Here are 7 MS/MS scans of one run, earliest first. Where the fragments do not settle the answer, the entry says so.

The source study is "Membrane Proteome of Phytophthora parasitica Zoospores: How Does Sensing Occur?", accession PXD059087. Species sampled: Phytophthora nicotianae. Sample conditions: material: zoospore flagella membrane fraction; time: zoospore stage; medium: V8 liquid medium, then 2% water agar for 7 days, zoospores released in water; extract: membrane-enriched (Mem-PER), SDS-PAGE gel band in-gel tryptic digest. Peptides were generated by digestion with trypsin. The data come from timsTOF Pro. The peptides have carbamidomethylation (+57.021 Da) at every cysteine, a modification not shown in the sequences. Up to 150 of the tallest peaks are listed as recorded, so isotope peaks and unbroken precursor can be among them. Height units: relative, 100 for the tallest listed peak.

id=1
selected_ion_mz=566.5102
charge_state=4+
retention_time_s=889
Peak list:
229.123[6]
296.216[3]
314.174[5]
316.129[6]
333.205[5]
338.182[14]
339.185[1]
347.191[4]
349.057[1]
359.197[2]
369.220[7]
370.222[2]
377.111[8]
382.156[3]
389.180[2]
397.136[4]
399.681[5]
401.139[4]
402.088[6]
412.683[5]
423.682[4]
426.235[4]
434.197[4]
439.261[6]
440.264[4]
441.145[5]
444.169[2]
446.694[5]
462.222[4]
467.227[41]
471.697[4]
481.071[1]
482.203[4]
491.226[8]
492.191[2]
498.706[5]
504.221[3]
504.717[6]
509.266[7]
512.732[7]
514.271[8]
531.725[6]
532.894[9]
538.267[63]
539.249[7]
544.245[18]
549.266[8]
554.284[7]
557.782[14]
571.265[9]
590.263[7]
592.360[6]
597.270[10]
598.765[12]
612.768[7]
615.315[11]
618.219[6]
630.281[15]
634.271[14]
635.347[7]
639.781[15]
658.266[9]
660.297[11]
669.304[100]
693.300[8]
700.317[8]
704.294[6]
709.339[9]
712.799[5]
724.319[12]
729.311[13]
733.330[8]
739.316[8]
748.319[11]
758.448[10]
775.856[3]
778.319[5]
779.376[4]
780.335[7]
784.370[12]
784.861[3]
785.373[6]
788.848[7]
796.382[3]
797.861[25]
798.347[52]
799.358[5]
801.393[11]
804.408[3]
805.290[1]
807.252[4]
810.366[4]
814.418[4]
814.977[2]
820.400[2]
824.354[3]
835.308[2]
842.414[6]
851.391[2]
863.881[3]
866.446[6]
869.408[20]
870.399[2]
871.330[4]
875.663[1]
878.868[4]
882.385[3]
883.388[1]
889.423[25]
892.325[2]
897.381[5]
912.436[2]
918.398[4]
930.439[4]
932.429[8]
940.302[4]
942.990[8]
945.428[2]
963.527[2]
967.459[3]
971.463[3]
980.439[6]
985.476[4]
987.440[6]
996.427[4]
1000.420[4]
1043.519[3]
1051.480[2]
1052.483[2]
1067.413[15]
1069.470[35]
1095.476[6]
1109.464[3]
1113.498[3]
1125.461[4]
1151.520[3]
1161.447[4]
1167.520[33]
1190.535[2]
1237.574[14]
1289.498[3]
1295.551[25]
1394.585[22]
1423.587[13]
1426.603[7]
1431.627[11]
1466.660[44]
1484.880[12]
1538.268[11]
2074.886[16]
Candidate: VADAENEHKGDVEAEMAEYR (probable)
Peak annotations:
338.182 → y2
339.185 → y2 13C
399.681 → y6²⁺
467.227 → y3
538.267 → y4
669.304 → y5
724.319 → b14-H2O²⁺
729.311 → b7
733.330 → b14²⁺
780.335 → y6-H2O
788.848 → b15-H2O²⁺
797.861 → b15²⁺
798.347 → y6
851.391 → y7-H2O
980.439 → y17-H2O²⁺
1051.480 → b10
1052.483 → b10 13C
2074.886 → y18-H2O

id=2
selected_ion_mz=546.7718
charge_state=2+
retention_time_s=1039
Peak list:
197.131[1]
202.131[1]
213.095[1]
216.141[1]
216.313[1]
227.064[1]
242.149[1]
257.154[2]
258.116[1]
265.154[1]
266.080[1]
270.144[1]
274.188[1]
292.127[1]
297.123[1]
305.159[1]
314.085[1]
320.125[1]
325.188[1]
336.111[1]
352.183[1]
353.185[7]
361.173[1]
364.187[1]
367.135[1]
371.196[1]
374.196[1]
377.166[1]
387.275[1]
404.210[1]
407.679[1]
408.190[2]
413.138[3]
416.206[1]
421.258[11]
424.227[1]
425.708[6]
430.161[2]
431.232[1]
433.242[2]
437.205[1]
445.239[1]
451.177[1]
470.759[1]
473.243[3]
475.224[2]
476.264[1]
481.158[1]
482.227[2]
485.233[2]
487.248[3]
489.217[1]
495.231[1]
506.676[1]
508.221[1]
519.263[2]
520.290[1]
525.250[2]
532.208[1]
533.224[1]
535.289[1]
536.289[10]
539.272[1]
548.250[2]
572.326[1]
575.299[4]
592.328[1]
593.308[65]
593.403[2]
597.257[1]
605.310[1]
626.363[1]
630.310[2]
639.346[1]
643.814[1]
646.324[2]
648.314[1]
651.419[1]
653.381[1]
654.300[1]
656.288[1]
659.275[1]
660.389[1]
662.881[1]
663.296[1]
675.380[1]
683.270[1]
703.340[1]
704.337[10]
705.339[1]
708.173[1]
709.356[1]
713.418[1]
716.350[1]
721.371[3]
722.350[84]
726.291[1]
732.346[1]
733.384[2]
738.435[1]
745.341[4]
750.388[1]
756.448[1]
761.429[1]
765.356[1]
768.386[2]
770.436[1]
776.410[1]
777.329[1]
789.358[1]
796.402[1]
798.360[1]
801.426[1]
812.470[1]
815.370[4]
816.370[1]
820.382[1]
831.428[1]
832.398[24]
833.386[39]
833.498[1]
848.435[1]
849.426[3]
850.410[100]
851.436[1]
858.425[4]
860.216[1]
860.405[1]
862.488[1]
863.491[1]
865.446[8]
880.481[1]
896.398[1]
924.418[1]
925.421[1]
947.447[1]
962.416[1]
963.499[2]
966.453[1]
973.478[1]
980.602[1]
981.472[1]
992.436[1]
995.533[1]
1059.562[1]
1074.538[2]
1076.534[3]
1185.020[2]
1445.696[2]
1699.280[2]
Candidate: EIQEGN[Deamidated]FVR (secure)
Peak annotations:
242.149 → int IQ
274.188 → y2
320.125 → int GN[Deamidated]F
353.185 → b3-H2O
371.196 → b3
421.258 → y3
425.708 → y7²⁺
430.161 → int QEGN[Deamidated]
473.243 → y8-H2O²⁺
482.227 → b4-H2O
519.263 → y4-NH3
536.289 → y4
593.308 → y5
704.337 → y6-H2O
705.339 → y6-H2O 13C
722.350 → y6
832.398 → y7-H2O
833.386 → y7-NH3
850.410 → y7
963.499 → y8

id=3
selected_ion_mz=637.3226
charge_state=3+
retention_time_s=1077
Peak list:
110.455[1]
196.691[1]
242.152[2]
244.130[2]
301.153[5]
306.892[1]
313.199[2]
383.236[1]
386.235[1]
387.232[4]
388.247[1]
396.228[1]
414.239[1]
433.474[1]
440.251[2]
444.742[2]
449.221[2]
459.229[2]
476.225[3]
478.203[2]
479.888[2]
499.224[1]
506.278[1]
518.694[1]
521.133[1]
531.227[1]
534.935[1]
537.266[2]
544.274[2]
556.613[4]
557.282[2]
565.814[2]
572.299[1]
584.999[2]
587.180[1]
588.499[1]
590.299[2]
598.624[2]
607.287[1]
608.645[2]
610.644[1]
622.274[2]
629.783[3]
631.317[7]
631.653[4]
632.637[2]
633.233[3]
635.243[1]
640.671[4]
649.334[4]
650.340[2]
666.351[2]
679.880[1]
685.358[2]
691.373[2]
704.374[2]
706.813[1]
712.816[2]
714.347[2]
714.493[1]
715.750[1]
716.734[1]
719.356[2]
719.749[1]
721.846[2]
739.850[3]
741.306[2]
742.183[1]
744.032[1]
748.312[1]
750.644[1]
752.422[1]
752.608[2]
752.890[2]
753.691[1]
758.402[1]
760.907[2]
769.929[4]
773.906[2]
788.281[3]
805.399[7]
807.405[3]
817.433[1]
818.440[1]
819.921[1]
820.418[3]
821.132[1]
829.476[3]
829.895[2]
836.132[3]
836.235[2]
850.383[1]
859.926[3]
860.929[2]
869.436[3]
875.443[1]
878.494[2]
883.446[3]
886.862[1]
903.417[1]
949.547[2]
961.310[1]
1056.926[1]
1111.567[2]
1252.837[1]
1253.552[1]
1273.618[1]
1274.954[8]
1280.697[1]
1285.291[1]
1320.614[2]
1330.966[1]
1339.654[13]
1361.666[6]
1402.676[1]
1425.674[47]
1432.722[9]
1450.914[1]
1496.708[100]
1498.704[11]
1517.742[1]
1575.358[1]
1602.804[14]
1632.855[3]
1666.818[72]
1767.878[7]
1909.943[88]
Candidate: SGVGIASMGVM[Dioxidation]RPELAM[Oxidation]R (outside chance) or SGVGIASM[Dioxidation]GVMRPELAM[Oxidation]R (outside chance)
The site of the modification is ambiguous.
Peak annotations for the first candidate:
242.152 → int GIA
244.130 → b3
301.153 → b4
396.228 → b5-H2O
414.239 → b5
444.742 → y7²⁺
506.278 → y4
631.317 → precursor-H2O³⁺
631.653 → precursor-H2O³⁺ 13C
739.850 → y13-H2O²⁺
805.399 → y14²⁺
883.446 → y16²⁺
1361.666 → y12-CH4SO
1425.674 → y12
1496.708 → y13
1517.742 → b15
1666.818 → y15
1909.943 → precursor

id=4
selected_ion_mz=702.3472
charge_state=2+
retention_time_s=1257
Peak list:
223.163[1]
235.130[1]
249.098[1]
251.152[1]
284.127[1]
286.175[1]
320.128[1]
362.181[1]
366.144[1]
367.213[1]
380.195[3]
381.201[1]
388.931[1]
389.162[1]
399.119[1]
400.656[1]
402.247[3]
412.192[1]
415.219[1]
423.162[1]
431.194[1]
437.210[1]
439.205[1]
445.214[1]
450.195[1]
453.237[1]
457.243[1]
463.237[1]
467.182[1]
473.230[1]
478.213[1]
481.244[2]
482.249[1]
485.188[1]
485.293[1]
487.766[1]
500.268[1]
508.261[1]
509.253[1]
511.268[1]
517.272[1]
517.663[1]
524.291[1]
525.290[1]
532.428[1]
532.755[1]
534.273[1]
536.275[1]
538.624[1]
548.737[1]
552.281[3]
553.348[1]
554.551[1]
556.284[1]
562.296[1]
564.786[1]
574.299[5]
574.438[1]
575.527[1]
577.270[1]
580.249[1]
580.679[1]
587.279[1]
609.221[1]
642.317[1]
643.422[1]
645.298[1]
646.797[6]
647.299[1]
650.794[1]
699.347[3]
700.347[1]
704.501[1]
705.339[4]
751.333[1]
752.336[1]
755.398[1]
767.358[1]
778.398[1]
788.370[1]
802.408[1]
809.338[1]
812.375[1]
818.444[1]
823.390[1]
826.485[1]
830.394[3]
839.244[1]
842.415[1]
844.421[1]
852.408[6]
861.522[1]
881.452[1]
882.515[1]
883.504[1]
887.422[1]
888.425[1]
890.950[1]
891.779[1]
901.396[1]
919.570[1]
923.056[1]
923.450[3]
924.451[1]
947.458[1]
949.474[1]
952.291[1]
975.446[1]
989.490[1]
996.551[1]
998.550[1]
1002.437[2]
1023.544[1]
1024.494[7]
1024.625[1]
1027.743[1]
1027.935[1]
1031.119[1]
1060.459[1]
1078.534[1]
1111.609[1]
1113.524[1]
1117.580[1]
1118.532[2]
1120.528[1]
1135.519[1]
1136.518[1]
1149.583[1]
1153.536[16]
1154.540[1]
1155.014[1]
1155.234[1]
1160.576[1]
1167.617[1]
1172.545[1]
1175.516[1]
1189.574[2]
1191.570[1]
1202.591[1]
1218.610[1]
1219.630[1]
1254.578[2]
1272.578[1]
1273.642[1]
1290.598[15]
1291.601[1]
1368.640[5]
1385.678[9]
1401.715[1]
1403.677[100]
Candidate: LHETAFMGN[Deamidated]GLGR (secure)
Peak annotations:
251.152 → b2
362.181 → b3-H2O
380.195 → b3
381.201 → b3 13C
402.247 → y4
463.237 → b4-H2O
481.244 → b4
482.249 → b4 13C
517.272 → y5
534.273 → b5-H2O
552.281 → b5
574.299 → y6
577.270 → y11²⁺
699.347 → b6
700.347 → b6 13C
705.339 → y7
812.375 → b7-H2O
830.394 → b7
852.408 → y8
923.450 → y9
924.451 → y9 13C
1002.437 → b9
1024.494 → y10
1135.519 → y11-H2O
1136.518 → y11-NH3
1153.536 → y11
1154.540 → y11 13C
1172.545 → b11
1272.578 → y12-H2O
1290.598 → y12
1291.601 → y12 13C
1403.677 → precursor

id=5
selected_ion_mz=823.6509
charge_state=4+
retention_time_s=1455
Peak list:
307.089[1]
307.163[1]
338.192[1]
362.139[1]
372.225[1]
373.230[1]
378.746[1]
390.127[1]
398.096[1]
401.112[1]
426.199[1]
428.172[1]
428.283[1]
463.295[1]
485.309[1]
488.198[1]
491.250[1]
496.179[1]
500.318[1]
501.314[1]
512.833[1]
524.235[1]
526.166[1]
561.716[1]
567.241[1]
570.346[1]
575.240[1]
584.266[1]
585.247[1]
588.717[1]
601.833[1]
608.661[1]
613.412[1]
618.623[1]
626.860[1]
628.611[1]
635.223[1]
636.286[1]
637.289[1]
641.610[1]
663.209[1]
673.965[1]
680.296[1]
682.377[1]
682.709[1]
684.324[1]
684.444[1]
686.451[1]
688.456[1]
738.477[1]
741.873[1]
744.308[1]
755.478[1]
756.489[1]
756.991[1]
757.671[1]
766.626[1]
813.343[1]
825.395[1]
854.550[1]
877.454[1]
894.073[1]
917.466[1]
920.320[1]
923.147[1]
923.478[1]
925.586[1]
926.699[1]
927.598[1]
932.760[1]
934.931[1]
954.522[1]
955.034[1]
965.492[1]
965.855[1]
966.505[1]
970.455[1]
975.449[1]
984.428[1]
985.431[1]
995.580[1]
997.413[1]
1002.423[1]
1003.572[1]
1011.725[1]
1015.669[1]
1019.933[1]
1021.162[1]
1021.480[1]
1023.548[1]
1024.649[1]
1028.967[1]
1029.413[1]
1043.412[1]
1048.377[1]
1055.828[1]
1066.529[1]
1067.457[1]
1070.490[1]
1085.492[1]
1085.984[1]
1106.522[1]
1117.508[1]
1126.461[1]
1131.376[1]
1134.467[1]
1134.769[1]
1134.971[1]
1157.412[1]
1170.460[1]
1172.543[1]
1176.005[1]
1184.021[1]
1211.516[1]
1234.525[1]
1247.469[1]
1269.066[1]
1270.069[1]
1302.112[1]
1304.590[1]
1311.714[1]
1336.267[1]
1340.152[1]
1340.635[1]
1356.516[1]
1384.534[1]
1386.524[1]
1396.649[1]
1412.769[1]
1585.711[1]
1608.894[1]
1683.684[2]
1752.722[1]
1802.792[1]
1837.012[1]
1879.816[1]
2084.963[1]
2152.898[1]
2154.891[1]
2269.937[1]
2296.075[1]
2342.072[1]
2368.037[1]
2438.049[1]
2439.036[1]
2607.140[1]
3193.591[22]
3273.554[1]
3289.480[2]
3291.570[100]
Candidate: TES[Phospho]QHADAQAQHAEVPVSADDVAVAAIKPQK (outside chance) or T[Phospho]ESQHADAQAQHAEVPVSADDVAVAAIKPQK (outside chance)
The site of the modification is ambiguous.
Peak annotations for the first candidate:
372.225 → y3
373.230 → y3 13C
398.096 → b3
428.172 → b4-H3PO4
463.295 → y9²⁺
500.318 → y4
512.833 → y10²⁺
526.166 → b4
570.346 → y11²⁺
613.412 → y5
635.223 → a5
636.286 → b6-H3PO4
637.289 → b6-H3PO4 13C
663.209 → b5
682.377 → y20³⁺
682.709 → y20³⁺ 13C
684.444 → y6
755.478 → y7
813.343 → b23³⁺
854.550 → y8
920.320 → b8
925.586 → y9
934.931 → b18-H3PO4²⁺
954.522 → y19²⁺
965.492 → y28³⁺
970.455 → b19-H3PO4²⁺
1021.162 → y29³⁺
1024.649 → y10
1048.377 → b9
1085.492 → b21-H3PO4²⁺
1085.984 → b21-H3PO4²⁺ 13C
1134.467 → b21²⁺
1134.971 → b21²⁺ 13C
1184.021 → b22²⁺
1247.469 → b11
1269.066 → b24²⁺
1304.590 → b25²⁺
1384.534 → b12
1396.649 → b27²⁺
1412.769 → y14
1585.711 → b15-H3PO4
1608.894 → y16
1683.684 → b15
1837.012 → y18
1879.816 → b17
2152.898 → b20
2438.049 → b23
2439.036 → b23 13C
3291.570 → precursor

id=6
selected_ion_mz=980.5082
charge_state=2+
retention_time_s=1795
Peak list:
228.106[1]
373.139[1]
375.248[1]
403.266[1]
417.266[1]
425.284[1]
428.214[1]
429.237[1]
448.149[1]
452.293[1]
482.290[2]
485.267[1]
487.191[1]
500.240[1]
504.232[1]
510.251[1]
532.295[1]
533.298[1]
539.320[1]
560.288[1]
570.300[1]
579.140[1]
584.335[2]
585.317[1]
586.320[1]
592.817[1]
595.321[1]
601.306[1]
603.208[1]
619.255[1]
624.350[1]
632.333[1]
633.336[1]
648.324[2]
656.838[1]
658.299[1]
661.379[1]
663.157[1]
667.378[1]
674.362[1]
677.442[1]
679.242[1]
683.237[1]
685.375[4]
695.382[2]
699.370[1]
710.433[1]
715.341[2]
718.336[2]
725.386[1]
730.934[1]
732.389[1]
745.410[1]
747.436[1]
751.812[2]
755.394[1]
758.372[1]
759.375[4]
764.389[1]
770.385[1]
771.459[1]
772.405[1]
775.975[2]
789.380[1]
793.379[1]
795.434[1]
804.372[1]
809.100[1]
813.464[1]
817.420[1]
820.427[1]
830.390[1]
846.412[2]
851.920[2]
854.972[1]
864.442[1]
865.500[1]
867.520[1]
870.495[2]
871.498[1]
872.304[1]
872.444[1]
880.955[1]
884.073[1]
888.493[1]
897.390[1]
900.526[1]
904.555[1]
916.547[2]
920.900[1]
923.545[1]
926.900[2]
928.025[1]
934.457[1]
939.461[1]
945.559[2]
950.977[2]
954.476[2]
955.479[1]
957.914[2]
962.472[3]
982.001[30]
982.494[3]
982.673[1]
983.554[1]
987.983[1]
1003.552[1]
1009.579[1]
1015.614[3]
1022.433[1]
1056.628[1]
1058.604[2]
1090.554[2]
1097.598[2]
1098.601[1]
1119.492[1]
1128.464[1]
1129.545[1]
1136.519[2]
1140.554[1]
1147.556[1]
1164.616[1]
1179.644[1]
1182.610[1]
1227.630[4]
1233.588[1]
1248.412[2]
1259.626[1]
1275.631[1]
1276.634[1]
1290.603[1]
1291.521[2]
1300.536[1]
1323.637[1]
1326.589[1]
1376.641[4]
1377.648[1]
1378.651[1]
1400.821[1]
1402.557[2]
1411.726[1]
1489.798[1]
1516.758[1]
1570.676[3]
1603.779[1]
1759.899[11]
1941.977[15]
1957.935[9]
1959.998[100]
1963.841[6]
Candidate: SLGVNITQGLNTNDSADLK (favoured)
Peak annotations:
429.237 → y4-NH3
584.335 → b6
648.324 → y6
667.378 → b7-H2O
685.375 → b7
793.379 → y15-H2O²⁺
795.434 → b8-H2O
851.920 → y16²⁺
983.554 → b10
1090.554 → y10
1097.598 → b11
1098.601 → b11 13C
1129.545 → y11-H2O
1147.556 → y11
1275.631 → y12
1276.634 → y12 13C
1376.641 → y13
1377.648 → y13 13C
1378.651 → y13 13C2
1603.779 → y15
1759.899 → y17
1959.998 → precursor

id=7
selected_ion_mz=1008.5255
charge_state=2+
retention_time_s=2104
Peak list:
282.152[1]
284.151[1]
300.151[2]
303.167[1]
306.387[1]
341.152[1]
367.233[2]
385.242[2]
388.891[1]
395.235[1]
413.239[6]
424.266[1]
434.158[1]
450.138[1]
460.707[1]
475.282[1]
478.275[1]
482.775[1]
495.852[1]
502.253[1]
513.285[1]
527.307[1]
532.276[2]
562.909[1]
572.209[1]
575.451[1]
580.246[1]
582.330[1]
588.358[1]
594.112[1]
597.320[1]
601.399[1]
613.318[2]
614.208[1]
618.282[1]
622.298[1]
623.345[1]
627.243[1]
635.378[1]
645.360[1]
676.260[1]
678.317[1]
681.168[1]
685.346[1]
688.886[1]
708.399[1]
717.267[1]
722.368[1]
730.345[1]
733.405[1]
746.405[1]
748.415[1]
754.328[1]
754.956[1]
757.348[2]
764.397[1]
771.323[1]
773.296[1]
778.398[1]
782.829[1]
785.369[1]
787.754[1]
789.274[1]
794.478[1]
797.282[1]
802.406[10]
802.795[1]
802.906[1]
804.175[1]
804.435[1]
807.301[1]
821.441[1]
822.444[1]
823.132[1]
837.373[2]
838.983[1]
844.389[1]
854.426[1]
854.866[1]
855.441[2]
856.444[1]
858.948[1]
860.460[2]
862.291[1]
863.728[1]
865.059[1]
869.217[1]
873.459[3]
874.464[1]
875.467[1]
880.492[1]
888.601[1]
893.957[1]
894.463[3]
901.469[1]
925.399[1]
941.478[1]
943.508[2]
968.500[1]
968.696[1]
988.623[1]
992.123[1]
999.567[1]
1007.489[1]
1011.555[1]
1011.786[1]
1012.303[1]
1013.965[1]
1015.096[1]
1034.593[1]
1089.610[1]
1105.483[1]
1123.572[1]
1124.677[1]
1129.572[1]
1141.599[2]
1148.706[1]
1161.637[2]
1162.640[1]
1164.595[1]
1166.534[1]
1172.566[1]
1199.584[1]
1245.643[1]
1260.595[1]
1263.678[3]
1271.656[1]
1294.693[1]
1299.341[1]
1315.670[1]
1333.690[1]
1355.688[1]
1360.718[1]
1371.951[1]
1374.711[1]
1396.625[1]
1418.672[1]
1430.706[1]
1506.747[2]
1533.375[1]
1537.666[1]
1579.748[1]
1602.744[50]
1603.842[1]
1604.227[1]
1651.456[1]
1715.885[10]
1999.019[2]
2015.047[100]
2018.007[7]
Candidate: EVALPQDTSSIQTLLDER isolated at M+1 (favoured)
Peak annotations:
300.151 → b3
385.242 → a4
395.235 → b4-H2O
413.239 → b4
532.276 → y4
645.360 → y5
746.405 → y6
854.426 → b8
893.957 → y16²⁺
894.463 → y16²⁺ 13C
943.508 → y17²⁺
1123.572 → b11-H2O
1245.643 → y11-NH3
1715.885 → y15